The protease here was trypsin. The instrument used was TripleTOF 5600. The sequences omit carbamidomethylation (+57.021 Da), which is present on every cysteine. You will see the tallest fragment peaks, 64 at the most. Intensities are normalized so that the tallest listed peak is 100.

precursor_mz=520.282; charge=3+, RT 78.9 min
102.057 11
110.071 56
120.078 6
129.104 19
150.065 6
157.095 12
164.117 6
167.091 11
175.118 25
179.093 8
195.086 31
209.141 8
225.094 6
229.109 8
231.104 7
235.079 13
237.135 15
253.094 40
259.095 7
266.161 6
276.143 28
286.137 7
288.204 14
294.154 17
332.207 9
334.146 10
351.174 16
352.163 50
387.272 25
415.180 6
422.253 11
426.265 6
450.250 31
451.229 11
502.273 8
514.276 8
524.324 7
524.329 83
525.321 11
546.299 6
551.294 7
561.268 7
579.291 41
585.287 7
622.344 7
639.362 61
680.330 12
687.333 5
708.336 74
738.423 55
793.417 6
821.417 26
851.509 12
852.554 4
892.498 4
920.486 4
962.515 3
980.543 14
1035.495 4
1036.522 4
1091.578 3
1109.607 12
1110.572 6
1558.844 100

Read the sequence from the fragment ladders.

Taking the precursor at m/z 520.282 with its charge of 3+, we get a neutral mass of 1557.824 Da.

Stepping through the y ions from the C-terminus, beginning from water plus a proton (19.018):
y1 175.118: +156.100 = R
y2 288.204: +113.086 = L/I
y3 387.272: +99.068 = V
y4 524.329: +137.057 = H
y5 639.362: +115.033 = D
y6 738.423: +99.061 = V
y7 851.509: +113.086 = L/I
y8 980.543: +129.034 = E
Final y -> MH+: 578.29 = a stretch that the mass alone does not identify

b series, reading in from the N-terminus, initial value a proton (1.007):
b2 195.086: +194.079 = a gap that may be G + H (this step gives no order)
b3 294.154: +99.068 = V
b4 351.174: +57.020 = G
b5 450.250: +99.076 = V
b6 579.291: +129.041 = E
b7 708.336: +129.045 = E
b8 821.417: +113.081 = L/I
b9 920.486: +99.069 = V
b10 1035.495: +115.009 = D

From these steps alone: <194.079>VGVEELVDHVLR. L = Leu or Ile.

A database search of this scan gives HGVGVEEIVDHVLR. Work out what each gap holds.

194.079 Da is HG, whose residues add up to 194.080.
Peptide mass: 1557.826 Da (calculated).

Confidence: secure, 99%
Identified fragments:
- imm. E, 102.057
- imm. H, 110.071
- a(2), 167.091
- y(1), 175.118
- b(2), 195.086
- int. HV-CO, 209.141
- int. HV, 237.135
- int. DH, 253.094
- a(3), 266.161
- b(3)-H2O, 276.143
- int. GVE, 286.137
- y(2), 288.204
- b(3), 294.154
- b(4), 351.174
- int. VDH, 352.163
- y(3), 387.272
- int. GVEE, 415.180
- a(5), 422.253
- y(7)++, 426.265
- b(5), 450.250
- int. VDHV, 451.229
- precursor-H2O+++, 514.276
- y(4), 524.329
- y(9)-H2O++, 546.299
- a(6), 551.294
- b(6)-H2O, 561.268
- b(6), 579.291
- y(5), 639.362
- b(7), 708.336
- y(6), 738.423
- a(8), 793.417
- b(8), 821.417
- y(7), 851.509
- b(9), 920.486
- y(8), 980.543
- b(10), 1035.495
- y(9)-H2O, 1091.578
- y(9), 1109.607
- precursor, 1558.844